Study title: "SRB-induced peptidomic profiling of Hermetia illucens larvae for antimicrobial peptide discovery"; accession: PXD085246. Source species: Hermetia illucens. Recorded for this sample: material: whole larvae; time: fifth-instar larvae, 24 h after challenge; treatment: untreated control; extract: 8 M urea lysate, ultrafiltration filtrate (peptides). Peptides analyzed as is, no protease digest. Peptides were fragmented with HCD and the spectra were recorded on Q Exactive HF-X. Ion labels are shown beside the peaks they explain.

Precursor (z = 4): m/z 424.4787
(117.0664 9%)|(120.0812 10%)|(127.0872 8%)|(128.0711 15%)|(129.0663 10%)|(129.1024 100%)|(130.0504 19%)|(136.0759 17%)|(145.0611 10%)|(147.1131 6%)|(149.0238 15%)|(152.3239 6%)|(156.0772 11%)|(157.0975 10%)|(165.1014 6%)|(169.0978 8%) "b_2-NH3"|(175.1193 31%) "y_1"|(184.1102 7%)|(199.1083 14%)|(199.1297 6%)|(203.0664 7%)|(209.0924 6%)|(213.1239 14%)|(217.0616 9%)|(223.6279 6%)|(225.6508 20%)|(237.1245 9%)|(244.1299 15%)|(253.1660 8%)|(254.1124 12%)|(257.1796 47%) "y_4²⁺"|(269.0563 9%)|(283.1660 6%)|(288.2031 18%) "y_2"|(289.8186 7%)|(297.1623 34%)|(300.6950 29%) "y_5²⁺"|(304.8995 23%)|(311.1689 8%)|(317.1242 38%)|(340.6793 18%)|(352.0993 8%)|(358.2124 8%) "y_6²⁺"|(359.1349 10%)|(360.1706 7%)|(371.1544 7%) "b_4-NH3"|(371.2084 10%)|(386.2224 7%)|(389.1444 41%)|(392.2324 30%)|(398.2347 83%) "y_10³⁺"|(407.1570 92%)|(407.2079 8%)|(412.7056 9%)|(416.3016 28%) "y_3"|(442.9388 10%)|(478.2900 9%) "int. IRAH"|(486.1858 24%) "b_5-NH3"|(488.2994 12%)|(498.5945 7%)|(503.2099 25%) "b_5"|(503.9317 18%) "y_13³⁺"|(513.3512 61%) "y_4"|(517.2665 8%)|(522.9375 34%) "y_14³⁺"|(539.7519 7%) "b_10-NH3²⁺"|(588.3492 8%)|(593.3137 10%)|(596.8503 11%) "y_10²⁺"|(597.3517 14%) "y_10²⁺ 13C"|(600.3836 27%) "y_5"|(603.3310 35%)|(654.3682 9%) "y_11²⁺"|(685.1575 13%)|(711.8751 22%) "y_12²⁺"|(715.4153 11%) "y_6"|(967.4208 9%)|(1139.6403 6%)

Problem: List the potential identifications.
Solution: KGSDDIRAHDSPKIR (0.99)

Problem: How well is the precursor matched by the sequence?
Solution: theoretical_mz=424.4788; error=-0.2 ppm.

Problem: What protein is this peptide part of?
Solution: Myofilin (HERILL_LOCUS15006, A0A7R8V4S6), residues 30 to 44.